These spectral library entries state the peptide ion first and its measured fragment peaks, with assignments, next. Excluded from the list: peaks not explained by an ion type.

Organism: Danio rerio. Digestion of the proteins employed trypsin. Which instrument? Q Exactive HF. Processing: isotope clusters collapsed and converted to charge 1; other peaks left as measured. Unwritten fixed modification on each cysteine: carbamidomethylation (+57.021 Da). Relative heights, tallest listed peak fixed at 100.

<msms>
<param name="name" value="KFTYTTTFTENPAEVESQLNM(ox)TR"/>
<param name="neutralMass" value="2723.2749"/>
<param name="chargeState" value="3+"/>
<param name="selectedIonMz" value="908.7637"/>
<productMz>298.1410 537.2465 650.3286 778.3846 801.4259 843.4291 865.4201 930.4682 990.5090 994.4595 1029.5306 1093.5258 1204.5675 1220.5757 1222.5793 1334.6296 1390.6438 1485.7115</productMz>
<relInt>32 47 51 23 23 13 71 34 20 86 19 55 19 17 67 100 15 31</relInt>
<assignment>"int(PAE)" "y4" "y5" "y6" "y7-CH4SO" "b7" "y7" "y8-CH4SO" "b8" "y8" "y9-CH4SO" "y9" "y10-H2O" "b10" "y10" "b11" "y12" "b13-NH3"</assignment>
</msms>
Certainty: very strong, 99%

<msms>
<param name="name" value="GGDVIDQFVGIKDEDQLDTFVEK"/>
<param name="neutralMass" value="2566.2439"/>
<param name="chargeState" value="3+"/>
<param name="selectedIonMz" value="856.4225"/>
<productMz>185.1651 213.1602 230.0777 242.1512 244.0927 258.1445 276.1567 301.1508 304.1678 329.1451 357.1765 375.2216 391.1616 414.2350 442.2287 522.2903 623.3435 738.3662 851.4430 962.4828 979.5012 1014.4967 1094.5197 1111.5568 1223.5762 1338.6122 1466.7035 1579.7909 1636.8029 1735.8732 1882.9354 1993.9817 2011.0117 2108.0056 2126.0271 2239.1191</productMz>
<relInt>9 7 52 6 12 10 7 62 12 45 13 13 7 11 7 6 27 23 12 12 18 10 7 7 5 30 50 5 49 26 28 23 21 17 100 94</relInt>
<assignment>"int(VI-CO)" "int(VI)" "b3" "int(QL)" "int(DQ)" "y2-H2O" "y2" "a4" "int(FVG)" "b4" "int(IDQ)" "y3" "int(DQF)" "a5" "b5" "y4" "y5" "y6" "y7" "y8-NH3" "y8" "b19-H2O^2" "y9" "y19-NH3^2" "y10" "y11" "y12" "y13" "y14" "y15" "y16" "y17-NH3" "y17" "y18-H2O" "y18" "y19"</assignment>
</msms>
Certainty: very strong, 99%